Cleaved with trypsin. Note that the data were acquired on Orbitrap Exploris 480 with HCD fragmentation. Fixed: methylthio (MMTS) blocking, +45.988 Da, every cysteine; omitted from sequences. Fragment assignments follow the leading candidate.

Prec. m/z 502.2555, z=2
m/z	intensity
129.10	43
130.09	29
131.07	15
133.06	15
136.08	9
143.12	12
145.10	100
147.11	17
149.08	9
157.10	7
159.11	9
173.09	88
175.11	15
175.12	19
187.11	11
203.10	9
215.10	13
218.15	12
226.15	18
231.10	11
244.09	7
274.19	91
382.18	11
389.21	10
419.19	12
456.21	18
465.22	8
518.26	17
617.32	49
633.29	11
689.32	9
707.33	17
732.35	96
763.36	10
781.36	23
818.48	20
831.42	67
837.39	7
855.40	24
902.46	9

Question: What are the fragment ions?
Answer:
175.12: y(1)+
274.19: y(2)+
389.21: y(3)+
518.26: y(4)+
617.32: y(5)+
732.35: y(6)+
831.42: y(7)+
902.46: y(8)+
173.09: b(2)+
145.10: a(2)+
187.11: int VD-CO
215.10: int VD

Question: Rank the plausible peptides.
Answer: TAVDVEDVR (prob. 0.99)

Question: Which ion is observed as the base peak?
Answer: The signal at m/z 145.10 corresponds to a(2)+, namely the first 2 residues (TA), charge 1+, minus CO.

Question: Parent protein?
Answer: non-specific serine/threonine protein kinase (AXG93_3052s1160, A0A176WKW2), residues 181 to 189.

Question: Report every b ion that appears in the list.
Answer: b2.